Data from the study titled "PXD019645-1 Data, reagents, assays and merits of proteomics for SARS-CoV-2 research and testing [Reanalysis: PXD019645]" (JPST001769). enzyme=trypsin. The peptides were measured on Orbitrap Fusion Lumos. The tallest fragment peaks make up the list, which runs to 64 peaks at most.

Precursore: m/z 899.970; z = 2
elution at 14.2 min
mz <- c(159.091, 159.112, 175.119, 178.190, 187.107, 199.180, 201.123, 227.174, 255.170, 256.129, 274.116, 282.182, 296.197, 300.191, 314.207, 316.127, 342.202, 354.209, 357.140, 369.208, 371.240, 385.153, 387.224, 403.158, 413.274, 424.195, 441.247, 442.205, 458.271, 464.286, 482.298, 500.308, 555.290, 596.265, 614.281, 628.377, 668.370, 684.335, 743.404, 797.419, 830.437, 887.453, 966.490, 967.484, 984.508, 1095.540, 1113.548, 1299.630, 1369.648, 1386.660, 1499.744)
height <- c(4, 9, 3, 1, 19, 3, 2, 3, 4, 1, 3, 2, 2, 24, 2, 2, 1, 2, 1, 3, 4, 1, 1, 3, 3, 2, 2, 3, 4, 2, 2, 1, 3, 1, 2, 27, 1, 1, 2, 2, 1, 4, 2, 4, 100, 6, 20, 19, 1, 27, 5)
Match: SVLLSWEPGSDGLSPVR
Match probability: 99%
Runners-up: none close
Theoretical neutral mass: 1797.9261 Da | Share of listed intensity explained: 92% | Bonds covered: 13 of 16 | Observed mass: 1797.925 Da | Stretches of unproven order: S1-V2, G12-L13, P15-V16
Annotated peaks: 175.119 (y1), 371.240 (y3), 458.271 (y4), 628.377 (y6), 743.404 (y7), 830.437 (y8), 887.453 (y9), 984.508 (y10), 1113.548 (y11), 1299.630 (y12), 1386.660 (y13), 1499.744 (y14), 187.107 (b2), 300.191 (b3), 413.274 (b4), 500.308 (b5), 354.209 (y3-NH3), 441.247 (y4-NH3), 966.490 (y10-H2O), 967.484 (y10-NH3), 1095.540 (y11-H2O), 282.182 (b3-H2O), 482.298 (b5-H2O), 668.370 (b6-H2O), 797.419 (b7-H2O), 159.112 (a2), 199.180 (internal-LL-CO), 201.123 (internal-LS), 227.174 (internal-LL), 274.116 (internal-SW), 296.197 (internal-LLS-H2O), 314.207 (internal-LLS), 316.127 (internal-WE), 357.140 (internal-PGSD), 385.153 (internal-SWE-H2O), 403.158 (internal-SWE), 159.091 (W immonium)